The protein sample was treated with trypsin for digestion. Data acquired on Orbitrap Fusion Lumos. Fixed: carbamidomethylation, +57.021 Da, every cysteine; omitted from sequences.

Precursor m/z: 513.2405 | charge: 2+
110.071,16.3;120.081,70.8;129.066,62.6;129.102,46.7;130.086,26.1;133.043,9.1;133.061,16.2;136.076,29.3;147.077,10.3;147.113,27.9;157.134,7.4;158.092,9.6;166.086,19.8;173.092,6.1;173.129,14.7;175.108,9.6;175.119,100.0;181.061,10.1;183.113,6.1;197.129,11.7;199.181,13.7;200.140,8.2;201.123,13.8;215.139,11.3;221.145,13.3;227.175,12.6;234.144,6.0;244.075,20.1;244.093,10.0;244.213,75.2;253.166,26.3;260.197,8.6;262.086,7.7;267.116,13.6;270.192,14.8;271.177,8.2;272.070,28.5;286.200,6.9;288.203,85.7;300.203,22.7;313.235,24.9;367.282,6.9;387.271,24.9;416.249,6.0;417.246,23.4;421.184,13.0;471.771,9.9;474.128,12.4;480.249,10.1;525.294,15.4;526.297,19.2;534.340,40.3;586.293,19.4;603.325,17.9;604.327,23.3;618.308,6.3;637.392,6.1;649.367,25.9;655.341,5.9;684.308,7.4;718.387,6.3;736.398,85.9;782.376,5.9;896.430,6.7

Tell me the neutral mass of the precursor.
Take the m/z, subtract 1.00728, multiply what remains by 2, and you get 1024.466 Da.

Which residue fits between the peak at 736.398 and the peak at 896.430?
The gap equals 160.032 and corresponds to cysteine (C) with carbamidomethylation, which has a residue mass of 160.031.

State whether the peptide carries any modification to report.
No, nothing to report.

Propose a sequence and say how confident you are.
ECSDFVIR
Estimated confidence: very strong, 99%

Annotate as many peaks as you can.
imm. F = 120.08; imm. C(cam) = 133.04; y1-NH3 = 158.09; y1 = 175.12; a2 = 262.09; y2-H2O = 270.19; y2-NH3 = 271.18; b2-H2O = 272.07; y2 = 288.20; y3 = 387.27; b4-H2O = 474.13; y4 = 534.34; y5 = 649.37; y6-H2O = 718.39; y6 = 736.40; y7 = 896.43

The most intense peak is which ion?
The peak at m/z 175.119 comes from y1, that is, the last residue (R), charge 1+.